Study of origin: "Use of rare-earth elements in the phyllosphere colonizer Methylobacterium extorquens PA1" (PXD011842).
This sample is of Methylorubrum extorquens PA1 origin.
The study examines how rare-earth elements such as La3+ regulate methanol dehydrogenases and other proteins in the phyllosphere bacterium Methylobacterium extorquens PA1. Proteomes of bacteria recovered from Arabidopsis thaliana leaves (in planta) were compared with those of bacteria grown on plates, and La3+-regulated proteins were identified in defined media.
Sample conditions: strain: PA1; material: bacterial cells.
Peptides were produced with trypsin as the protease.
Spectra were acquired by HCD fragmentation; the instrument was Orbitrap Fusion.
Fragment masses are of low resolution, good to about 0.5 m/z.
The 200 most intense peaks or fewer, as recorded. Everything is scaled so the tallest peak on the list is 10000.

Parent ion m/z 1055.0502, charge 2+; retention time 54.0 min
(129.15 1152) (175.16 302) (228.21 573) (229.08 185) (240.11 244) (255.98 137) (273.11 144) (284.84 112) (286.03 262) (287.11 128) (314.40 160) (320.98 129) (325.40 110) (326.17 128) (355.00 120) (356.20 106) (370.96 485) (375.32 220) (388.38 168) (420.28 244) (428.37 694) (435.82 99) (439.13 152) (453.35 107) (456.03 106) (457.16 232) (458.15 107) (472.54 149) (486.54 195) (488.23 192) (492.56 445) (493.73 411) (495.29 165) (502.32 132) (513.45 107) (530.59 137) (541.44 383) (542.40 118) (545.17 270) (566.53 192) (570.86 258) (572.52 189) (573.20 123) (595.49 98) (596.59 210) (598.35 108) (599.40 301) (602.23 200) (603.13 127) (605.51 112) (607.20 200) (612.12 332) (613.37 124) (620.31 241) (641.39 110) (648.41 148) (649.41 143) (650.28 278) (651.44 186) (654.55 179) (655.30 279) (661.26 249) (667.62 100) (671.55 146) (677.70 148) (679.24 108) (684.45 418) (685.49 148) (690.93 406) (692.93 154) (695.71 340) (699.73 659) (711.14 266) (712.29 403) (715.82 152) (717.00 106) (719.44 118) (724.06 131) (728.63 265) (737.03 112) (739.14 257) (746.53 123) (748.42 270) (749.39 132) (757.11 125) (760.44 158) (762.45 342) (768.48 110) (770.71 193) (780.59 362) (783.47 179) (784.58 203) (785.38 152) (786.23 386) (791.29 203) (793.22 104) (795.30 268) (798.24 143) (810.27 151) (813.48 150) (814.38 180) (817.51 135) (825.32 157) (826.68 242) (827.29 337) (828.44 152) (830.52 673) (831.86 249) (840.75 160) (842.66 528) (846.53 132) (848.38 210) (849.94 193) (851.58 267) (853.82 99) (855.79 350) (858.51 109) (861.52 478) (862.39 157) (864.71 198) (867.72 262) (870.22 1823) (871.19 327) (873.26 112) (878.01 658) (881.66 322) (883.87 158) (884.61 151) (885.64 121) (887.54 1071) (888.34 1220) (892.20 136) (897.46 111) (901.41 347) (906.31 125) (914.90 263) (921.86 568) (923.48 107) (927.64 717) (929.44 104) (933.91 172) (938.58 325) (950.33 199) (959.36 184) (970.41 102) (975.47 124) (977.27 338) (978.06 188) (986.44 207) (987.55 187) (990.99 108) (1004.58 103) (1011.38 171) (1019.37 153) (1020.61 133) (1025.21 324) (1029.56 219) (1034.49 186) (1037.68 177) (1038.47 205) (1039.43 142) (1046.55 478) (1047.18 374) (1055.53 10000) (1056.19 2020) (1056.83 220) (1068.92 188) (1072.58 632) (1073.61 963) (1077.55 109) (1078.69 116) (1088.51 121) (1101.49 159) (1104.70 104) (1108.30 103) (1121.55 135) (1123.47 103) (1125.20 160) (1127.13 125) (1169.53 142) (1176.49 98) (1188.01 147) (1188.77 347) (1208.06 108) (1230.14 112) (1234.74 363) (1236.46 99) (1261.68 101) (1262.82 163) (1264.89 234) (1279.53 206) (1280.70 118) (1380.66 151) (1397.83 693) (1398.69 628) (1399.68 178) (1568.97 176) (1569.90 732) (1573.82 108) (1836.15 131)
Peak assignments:
y1 +R	175.16
y5	620.31
y7 +PI	830.52
y8 +G	887.54
y10 +GK	1072.58
y13 +PID	1397.83
y13++	699.73
y15 +GN	1568.97
y17++ +GL	870.22
y18++ +D	927.64
y19++ +V	977.27
b4	428.37
b5 +L	541.44
b6 +G	598.35
b7 +N	712.29
b10 +PID	1037.68
y7-NH3	813.48
b11-NH3	1077.55
b13-H2O	1261.68
a1	129.15
a2	228.21
a5	513.45
a7	684.45
b5 M+1	542.40
y13 M+1	1398.69
Call: [+57.0215]-VVDGLGNPIDGKGPIQSTER, 0.90
Mods: carbamidomethylation on the N-terminus
Molecular formula: C89H149N27O32
Calculated monoisotopic mass: 2108.0862 Da
Share of listed intensity explained: 21%
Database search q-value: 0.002
From protein: ATP synthase subunit alpha (atpA, A9W2R3)
Neutral mass: 2108.086 Da
Order taken from the database: P8-D10, G11-K12, P14-I15, Q16-E19